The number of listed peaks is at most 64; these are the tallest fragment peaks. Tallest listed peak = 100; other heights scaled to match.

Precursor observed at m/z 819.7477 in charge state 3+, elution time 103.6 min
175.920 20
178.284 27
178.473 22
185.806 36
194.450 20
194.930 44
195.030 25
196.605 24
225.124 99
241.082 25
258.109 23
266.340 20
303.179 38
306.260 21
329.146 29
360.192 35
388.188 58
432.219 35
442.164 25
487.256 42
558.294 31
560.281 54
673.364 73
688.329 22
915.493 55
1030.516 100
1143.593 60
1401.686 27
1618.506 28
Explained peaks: 303.18 = y2 +QR; 432.22 = y3 +E; 560.28 = y4 +Q; 673.36 = y5 +L; 915.49 = y7 +EL; 1030.52 = y8 +D; 1143.59 = y9 +I; 1401.69 = y11 +EE; 225.12 = b2 +(fo)-VP; 388.19 = b3 +Y; 487.26 = b4 +V; 558.29 = b5 +A; 360.19 = a3; 258.11 = internal-QE; 329.15 = internal-AQE; 688.33 = internal-PYVAQE
Top hit: (fo)-VPYVAQEIQEEIDELLQEQR
Match probability: 0.90
Modifications: formylation on the N-terminus | Chemical formula: C107H169N27O39 | Precursor error: +5.8 ppm | Bond coverage: 12 of 19 | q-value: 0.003 | Protein: Amyloid beta precursor like protein 2 (APLP2, Q06481) | Location: 550-569 | Taxon: Homo sapiens | Precursor neutral mass: 2456.221 Da

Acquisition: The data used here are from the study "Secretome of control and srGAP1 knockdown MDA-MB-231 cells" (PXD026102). Material from Homo sapiens was analysed. The sample: strain: MDA-MB-231; material: conditioned medium (secretome); health: breast cancer; time: 48 h conditioning. Enzyme: trypsin. MS instrument: Q Exactive HF.